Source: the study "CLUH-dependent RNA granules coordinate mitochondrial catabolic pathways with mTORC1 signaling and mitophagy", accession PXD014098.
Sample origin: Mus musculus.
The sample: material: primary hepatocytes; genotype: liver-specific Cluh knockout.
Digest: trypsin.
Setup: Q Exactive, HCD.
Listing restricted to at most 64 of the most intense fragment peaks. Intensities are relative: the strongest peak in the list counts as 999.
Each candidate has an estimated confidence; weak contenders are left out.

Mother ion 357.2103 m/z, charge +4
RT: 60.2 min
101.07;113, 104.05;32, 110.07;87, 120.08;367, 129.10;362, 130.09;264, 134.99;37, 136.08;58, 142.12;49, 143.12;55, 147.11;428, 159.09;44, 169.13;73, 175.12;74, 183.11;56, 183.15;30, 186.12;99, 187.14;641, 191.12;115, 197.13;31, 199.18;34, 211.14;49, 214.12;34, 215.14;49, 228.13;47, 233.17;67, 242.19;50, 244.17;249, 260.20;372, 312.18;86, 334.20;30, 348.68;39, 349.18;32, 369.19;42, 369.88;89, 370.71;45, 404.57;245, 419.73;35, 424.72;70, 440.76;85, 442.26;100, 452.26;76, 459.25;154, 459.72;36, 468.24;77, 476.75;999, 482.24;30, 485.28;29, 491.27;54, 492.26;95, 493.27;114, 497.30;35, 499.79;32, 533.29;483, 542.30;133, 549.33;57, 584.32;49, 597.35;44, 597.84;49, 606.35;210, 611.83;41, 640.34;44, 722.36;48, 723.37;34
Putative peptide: TINVVRDRPDIK - high, 99%
Mods: none
Monoisotopic mass: 1424.8100 Da
Error: +1.5 ppm
Intensity explained: 38%
Cleavages seen: 6 of 11
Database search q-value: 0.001
Source protein: Enoyl-[acyl-carrier-protein] reductase, mitochondrial (Mecr, Q9DCS3)
Residues: 211-222
Peaks accounted for: 129.10 -> y1-H2O; 130.09 -> y1-NH3; 147.11 -> y1; 187.14 -> a2; 197.13 -> b2-H2O; 215.14 -> b2; 242.19 -> y2-H2O; 260.20 -> y2; 369.19 -> int(DRP); 404.57 -> y10+++; 442.26 -> y11+++; 499.79 -> y8++; 549.33 -> y9++; 597.35 -> y10-H2O++; 597.84 -> y10-NH3++; 606.35 -> y10++